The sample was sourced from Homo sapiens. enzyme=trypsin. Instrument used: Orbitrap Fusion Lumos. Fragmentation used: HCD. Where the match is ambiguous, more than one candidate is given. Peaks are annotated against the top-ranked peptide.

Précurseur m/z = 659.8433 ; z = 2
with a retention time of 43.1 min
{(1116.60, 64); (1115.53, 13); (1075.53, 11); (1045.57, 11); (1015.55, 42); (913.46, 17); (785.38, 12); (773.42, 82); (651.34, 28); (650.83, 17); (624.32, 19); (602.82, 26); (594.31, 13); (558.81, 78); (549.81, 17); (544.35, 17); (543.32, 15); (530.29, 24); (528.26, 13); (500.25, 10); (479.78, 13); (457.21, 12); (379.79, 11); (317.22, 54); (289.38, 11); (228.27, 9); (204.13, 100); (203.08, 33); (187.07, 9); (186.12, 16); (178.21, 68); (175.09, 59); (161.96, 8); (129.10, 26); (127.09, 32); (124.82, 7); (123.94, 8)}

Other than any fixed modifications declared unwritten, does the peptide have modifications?
Yes. Modification entry: a diglycine remnant of ubiquitin on K4.

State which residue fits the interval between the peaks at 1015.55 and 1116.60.
A gap of 101.05 fits threonine (T), residue mass 101.05.

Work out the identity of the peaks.
204.13,y2
317.22,y3
544.35,y5
773.42,y7
1015.55,y8
1116.60,y9
558.81,y9++
624.32,y10++
203.08,b2
129.10,y1-H2O
186.12,y2-H2O
528.26,b4-H2O
175.09,a2
457.21,DNNL internal

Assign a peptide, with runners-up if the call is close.
AMTK[+114.0429]DNNLLGK (prob. 99%)

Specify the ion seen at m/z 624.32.
The ion y10++ gives the peak at m/z 624.32; it corresponds to the last 10 residues (MTKDNNLLGK), charge 2+.